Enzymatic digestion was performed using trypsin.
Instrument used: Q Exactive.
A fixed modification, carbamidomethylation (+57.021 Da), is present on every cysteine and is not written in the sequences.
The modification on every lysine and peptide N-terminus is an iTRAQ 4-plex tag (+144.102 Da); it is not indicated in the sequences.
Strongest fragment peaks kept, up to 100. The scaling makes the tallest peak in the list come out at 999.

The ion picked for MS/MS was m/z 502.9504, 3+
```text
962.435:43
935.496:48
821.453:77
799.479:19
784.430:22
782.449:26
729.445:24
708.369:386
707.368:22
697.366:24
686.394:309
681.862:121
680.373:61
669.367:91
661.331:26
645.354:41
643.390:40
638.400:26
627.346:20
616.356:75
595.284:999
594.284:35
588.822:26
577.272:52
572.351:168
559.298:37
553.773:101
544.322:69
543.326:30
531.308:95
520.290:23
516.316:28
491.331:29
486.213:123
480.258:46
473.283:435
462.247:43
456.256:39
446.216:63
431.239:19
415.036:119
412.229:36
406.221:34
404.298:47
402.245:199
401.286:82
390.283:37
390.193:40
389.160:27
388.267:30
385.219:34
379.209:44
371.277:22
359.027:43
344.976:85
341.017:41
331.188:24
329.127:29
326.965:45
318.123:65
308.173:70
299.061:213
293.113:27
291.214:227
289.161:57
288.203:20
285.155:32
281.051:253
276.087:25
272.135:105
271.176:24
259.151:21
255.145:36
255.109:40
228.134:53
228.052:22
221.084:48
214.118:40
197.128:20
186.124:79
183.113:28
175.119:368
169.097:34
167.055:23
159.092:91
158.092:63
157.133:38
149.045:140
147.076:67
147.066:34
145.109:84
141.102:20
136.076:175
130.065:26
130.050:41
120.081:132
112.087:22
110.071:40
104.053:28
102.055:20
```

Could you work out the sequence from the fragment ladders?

At charge 3+, a precursor m/z of 502.9504 gives a neutral mass of 1505.829 Da.

y series, read from the C-terminus, starting from water plus a proton (19.018):
y1 175.119: +156.101 = R
y2 289.161: +114.042 = N
y3 402.245: +113.084 = L/I
y4 473.283: +71.038 = A
y5 572.351: +99.068 = V
y6 686.394: +114.043 = N
y7 799.479: +113.085 = L/I
From: last y ion; to: whole peptide (MH+); difference: 707.36 = a gap, not read here

The b-ion series, read from the N-terminus, with a start of 1.007 (one proton):
b1 308.173: +307.166 = Y with the terminal +144.10
b2 379.209: +71.036 = A
b3 480.258: +101.049 = T
b4 595.284: +115.026 = D
b5 708.369: +113.085 = L/I
b6 821.453: +113.084 = L/I
b7 935.496: +114.043 = N

We match the spectrum to YATDLLNVALNR, calculated mass 1505.832 Da. The mass differences alone cannot distinguish L from I.

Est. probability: 99%
Fragment matches: 175.119: y1, 289.161: y2, 402.245: y3, 473.283: y4, 572.351: y5, 686.394: y6, 799.479: y7, 308.173: b1, 379.209: b2, 480.258: b3, 595.284: b4, 708.369: b5, 821.453: b6, 935.496: b7, 158.092: y1-NH3, 272.135: y2-NH3, 385.219: y3-NH3, 456.256: y4-NH3, 669.367: y6-NH3, 782.449: y7-NH3, 462.247: b3-H2O, 577.272: b4-H2O, 680.373: a5, 186.124: internal NV-CO, 214.118: internal NV, 228.134: internal LN, 285.155: internal NVA, 112.087: imm. R-NH3, 136.076: imm. Y, 145.109: tag ion